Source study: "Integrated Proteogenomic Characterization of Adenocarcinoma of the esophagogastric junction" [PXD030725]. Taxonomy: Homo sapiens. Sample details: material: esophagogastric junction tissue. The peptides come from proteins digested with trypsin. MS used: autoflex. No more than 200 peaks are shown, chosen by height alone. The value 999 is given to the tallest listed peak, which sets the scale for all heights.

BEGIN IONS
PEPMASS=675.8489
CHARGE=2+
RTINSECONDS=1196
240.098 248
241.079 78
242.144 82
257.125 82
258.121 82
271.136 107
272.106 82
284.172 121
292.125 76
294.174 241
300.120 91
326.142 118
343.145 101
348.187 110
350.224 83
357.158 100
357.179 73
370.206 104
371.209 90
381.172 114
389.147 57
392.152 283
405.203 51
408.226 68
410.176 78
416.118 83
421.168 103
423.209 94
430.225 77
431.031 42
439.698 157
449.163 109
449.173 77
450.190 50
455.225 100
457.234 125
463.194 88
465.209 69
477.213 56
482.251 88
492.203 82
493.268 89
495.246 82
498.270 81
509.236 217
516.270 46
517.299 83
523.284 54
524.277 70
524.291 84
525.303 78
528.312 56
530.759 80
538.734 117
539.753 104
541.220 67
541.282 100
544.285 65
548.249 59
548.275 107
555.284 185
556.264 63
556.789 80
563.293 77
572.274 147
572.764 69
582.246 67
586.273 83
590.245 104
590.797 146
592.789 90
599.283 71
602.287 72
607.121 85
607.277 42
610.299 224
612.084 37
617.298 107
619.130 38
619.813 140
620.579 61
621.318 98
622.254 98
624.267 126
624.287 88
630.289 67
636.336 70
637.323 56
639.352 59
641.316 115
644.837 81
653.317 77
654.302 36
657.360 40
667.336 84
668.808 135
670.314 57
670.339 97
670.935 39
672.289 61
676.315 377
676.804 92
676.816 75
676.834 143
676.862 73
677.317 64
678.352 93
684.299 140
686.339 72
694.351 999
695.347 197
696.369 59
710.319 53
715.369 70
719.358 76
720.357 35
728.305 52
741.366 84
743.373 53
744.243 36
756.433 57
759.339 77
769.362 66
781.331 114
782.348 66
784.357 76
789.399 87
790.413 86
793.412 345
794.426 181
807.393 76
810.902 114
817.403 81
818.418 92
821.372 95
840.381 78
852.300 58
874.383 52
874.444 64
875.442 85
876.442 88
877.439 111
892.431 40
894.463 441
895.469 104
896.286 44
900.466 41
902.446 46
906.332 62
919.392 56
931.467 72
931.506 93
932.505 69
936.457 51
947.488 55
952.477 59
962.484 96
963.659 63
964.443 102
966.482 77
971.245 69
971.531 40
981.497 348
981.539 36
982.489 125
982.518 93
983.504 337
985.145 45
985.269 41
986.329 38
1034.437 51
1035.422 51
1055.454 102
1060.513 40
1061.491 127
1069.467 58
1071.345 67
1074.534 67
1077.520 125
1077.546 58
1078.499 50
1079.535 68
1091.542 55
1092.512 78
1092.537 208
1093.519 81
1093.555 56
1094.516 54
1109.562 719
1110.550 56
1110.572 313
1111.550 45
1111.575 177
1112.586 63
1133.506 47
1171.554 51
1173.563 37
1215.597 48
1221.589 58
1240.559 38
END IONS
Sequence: IQQSTVGNTGAFK, probability 0.90
PTMs: none; Molecular formula: C58H95N17O20; Calculated mass: 1349.6939 Da; Precursor mass error: -7.9 ppm; Bonds covered: 7 of 12; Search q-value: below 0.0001; Protein: Phosphatidylinositol 4,5-bisphosphate 3-kinase catalytic subunit gamma isoform (PIK3CG, P48736); Taxon: Homo sapiens; Stretches of unproven order: I1-Q2, T9-K13
Annotated peaks:
m/z 523.284: y5
m/z 637.323: y6
m/z 694.351: y7
m/z 793.412: y8
m/z 894.463: y9
m/z 981.497: y10
m/z 1109.562: y11
m/z 555.284: y11^2
m/z 370.206: b3
m/z 457.234: b4
m/z 657.360: b6
m/z 348.187: y3-NH3
m/z 405.203: y4-NH3
m/z 876.442: y9-H2O
m/z 877.439: y9-NH3
m/z 482.251: y10-H2O^2
m/z 1091.542: y11-H2O
m/z 1092.537: y11-NH3
m/z 610.299: y12-H2O^2
m/z 639.352: b6-H2O
m/z 696.369: b7-H2O
m/z 667.336: precursor-NH3^2
m/z 271.136: internal-VGN
m/z 895.469: y9 isotope
m/z 1110.572: y11 isotope
m/z 1111.575: y11 2nd isotope
m/z 1112.586: y11 3rd isotope